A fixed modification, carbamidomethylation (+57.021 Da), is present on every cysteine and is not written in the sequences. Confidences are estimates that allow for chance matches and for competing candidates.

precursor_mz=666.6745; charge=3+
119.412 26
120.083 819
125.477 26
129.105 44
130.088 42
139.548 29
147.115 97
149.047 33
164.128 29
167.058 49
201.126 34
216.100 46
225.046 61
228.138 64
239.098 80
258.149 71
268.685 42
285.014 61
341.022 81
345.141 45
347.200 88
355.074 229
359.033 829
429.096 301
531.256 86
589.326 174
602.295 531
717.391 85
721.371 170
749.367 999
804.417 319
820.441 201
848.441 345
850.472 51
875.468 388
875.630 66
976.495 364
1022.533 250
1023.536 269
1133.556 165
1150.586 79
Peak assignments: 147.115 -> y1; 347.200 -> y3; 589.326 -> y5; 717.391 -> y6; 804.417 -> y7; 875.468 -> y8; 1022.533 -> y9; 1150.586 -> y10; 531.256 -> b5; 602.295 -> b6; 749.367 -> b7; 848.441 -> b8; 976.495 -> b9; 129.105 -> y1-H2O; 130.088 -> y1-NH3; 258.149 -> y2-H2O; 1133.556 -> y10-NH3; 721.371 -> a7; 820.441 -> a8; 216.100 -> internal-SQ; 228.138 -> internal-VQ; 120.083 -> Imm-F; 1023.536 -> y9 iso1
Peptide call: RSTGEAFVQFASQEIAEK, probability 99%
PTMs: none
Elemental formula: C87H136N24O30
Calculated monoisotopic mass: 1996.9854 Da
Matched intensity: 73%
Bond coverage: 11 of 17

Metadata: The sample was prepared from Homo sapiens. The method of fragmentation was HCD.